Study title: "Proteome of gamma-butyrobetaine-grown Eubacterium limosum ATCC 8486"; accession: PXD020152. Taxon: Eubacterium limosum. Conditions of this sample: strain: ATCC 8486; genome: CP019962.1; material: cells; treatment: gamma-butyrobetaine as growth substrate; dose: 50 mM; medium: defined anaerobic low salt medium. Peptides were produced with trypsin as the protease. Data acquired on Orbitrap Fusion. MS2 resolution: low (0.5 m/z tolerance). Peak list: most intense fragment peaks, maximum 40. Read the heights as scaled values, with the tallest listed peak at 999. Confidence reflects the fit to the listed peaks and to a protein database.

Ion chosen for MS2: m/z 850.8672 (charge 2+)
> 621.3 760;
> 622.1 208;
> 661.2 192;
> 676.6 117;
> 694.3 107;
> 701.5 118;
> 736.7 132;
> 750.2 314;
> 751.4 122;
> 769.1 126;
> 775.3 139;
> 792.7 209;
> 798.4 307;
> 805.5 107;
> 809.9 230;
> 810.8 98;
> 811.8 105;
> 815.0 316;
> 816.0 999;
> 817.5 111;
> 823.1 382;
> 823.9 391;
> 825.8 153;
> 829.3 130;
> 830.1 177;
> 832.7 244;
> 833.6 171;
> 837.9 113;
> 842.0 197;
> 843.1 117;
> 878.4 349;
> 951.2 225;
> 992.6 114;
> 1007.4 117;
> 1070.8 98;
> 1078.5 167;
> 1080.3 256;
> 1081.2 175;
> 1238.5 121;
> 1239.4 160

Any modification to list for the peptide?
Yep: carbamidomethylation on C5.

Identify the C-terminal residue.
Residue: arginine (R).

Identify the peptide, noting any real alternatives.
LDAYC[+57.0215]AEQEPDFSR
Chance of being right: 0.99

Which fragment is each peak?
y5 621.3, y6 750.2, y7 878.4, y8 1007.4, y9 1078.5, y10 1238.5, y12^2 736.7, b6 694.3, b7 823.1, b8 951.2, b9 1080.3, parent-H2O^2 842.0, y6 iso1 751.4, b9 iso1 1081.2

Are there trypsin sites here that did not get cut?
It has none.